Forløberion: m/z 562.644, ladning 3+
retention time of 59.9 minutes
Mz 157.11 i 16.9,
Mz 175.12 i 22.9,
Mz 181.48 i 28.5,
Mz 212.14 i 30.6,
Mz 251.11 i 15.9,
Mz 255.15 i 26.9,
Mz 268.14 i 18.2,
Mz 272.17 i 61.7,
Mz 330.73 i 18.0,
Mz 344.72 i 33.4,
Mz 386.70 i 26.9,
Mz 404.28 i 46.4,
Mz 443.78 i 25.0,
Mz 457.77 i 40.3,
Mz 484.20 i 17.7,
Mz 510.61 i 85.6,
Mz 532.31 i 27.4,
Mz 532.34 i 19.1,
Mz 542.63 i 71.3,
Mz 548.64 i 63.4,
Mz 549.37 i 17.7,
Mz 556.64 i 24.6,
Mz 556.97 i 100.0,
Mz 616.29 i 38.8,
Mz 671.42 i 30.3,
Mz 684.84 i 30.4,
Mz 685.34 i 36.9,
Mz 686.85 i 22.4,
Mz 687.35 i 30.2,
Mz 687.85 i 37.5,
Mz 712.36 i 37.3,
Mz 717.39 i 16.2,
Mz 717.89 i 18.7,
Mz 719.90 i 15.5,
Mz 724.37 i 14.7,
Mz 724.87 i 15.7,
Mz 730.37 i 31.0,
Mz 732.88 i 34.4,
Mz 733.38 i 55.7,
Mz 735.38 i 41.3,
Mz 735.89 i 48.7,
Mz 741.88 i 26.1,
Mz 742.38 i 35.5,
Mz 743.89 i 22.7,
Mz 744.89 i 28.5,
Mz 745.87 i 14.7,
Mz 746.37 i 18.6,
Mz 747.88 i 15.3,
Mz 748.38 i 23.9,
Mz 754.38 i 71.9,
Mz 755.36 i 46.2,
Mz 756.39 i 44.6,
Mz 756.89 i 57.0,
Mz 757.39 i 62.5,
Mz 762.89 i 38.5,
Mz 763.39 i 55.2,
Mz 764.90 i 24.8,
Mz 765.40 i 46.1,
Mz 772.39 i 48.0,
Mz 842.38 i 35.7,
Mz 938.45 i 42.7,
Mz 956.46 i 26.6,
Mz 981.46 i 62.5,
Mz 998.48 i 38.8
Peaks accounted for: 175.12 is y1 +R | 272.17 is y2 +P | 772.39 is y6 | 386.70 is y6^2 | 998.48 is y8 +PE | 404.28 is b1 +(tmtpro)-V | 532.34 is b2 +Q | 344.72 is b3^2 +R | 457.77 is b5^2 +PE | 157.11 is y1-18 | 255.15 is y2-17 | 754.38 is y6-18 | 755.36 is y6-17 | 981.46 is y8-17 | 671.42 is b3-17 | 556.64 is prec-18^3 | 556.97 is prec-17^3
Assignment: (tmtpro)-VQRPEPSC(cam)RPR (99%)
Intensity explained: 31%
Neutral mass: 1684.910 Da
Order taken from the database: P4-E5, P6-R9

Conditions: Species in the dataset: Homo sapiens and Mus musculus. The sample: run type: fraction series; material: hippocampus; tmt channels: wild type and Crbn knockout mice (4 each); fraction: 10. Cleavage enzyme: trypsin. The mass spectrometer used was Orbitrap Eclipse, with HCD as the fragmentation method.